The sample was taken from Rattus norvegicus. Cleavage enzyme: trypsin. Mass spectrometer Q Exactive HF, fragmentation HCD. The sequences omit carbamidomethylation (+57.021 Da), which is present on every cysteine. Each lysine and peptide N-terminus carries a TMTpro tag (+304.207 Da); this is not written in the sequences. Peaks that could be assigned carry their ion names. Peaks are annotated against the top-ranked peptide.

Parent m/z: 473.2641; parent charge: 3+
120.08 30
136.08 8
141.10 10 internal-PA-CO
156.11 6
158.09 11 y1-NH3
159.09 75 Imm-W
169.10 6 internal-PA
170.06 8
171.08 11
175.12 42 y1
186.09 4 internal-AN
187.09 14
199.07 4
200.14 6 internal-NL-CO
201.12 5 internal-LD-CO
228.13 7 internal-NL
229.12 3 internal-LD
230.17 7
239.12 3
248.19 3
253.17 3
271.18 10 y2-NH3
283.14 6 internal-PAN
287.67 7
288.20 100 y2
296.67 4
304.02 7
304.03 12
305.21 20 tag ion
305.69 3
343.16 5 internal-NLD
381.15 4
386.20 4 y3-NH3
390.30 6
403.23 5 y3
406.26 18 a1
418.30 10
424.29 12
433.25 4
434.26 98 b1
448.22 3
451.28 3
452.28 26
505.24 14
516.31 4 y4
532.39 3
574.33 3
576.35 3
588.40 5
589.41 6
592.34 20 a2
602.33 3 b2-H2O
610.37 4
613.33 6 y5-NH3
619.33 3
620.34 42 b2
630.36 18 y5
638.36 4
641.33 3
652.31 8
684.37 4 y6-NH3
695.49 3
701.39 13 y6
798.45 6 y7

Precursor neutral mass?
First m/z − 1.00728, then × 3: 1416.770 Da.

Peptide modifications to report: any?
The answer is no.

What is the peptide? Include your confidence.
{"EWPANLDLR": "secure"}

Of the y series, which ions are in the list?
y1, y2, y3, y4, y5, y6 and y7.